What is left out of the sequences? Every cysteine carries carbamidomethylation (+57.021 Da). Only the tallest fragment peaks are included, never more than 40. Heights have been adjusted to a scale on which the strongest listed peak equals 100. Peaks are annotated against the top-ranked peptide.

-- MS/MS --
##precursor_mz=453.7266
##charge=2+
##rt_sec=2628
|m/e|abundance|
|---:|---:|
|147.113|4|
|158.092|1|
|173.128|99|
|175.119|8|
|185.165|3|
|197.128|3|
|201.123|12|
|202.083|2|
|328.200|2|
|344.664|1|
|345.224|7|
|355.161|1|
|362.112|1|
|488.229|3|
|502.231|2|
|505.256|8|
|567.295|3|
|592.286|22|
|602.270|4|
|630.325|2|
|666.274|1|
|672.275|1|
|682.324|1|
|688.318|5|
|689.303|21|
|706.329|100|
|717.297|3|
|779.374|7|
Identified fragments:
  158.09 y1-NH3
  173.13 a2
  175.12 y1
  201.12 b2
  202.08 int. NS
  328.20 y3-NH3
  344.66 y6-H2O 2+
  345.22 y3
  362.11 int. NSC
  488.23 y4-NH3
  505.26 y4
  592.29 y5
  688.32 y6-H2O
  689.30 y6-NH3
  706.33 y6
Sequence: SINSCGIR [99%]
Modifications: only the fixed ones; Mass error: -0.3 ppm; Explained intensity: 90%; Measured neutral mass: 905.439 Da

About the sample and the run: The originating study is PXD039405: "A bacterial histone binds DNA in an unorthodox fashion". Recorded for this sample: organism: Bdellovibrio bacteriovorus; material: cells; extract: whole cell extract; method: Q Exactive, HCD, 120 min gradient. Peptides were generated by digestion with trypsin. Fragmentation: HCD.